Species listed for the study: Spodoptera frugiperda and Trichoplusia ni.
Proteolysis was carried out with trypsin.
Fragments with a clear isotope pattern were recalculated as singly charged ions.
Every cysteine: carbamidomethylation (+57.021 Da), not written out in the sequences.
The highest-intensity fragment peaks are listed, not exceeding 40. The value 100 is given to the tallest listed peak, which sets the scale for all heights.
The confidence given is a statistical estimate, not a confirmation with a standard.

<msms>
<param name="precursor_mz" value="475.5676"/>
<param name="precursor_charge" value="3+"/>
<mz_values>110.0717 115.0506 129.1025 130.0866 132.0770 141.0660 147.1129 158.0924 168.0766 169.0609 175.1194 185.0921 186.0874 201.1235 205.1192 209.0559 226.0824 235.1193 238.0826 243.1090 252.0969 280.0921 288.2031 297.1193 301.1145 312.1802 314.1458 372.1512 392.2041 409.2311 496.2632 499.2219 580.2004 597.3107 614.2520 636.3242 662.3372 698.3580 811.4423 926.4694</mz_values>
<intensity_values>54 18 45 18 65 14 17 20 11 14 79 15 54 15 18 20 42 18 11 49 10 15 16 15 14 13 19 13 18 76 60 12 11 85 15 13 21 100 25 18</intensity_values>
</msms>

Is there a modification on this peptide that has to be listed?
None to report.

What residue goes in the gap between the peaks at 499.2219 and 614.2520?
Delta = 115.0301; match: aspartate (D) (residue mass 115.0269).

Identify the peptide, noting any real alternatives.
NQANADITTSPHR [99%]

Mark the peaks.
immonium H 110.0717
y1-NH3 158.0924
y1 175.1194
internal SP 185.0921
internal AN 186.0874
y3++ 205.1192
b2-NH3 226.0824
internal PH 235.1193
b2 243.1090
b3-NH3 297.1193
internal NAD 301.1145
y2 312.1802
b3 314.1458
internal ANAD 372.1512
y3-NH3 392.2041
y3 409.2311
y4 496.2632
b5 499.2219
y5 597.3107
b6 614.2520
y6 698.3580
y7 811.4423
y8 926.4694

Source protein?
Defective in cullin neddylation protein (LOC118263999, A0A2H1VFX5, Spodoptera frugiperda), residues 10 to 22.

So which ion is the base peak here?
The peak at m/z 698.3580 comes from y6, that is, the last 6 residues (TTSPHR), charge 1+.

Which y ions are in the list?
y1, y2, y3, y4, y5, y6, y7 and y8.

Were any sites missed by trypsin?
The peptide contains none.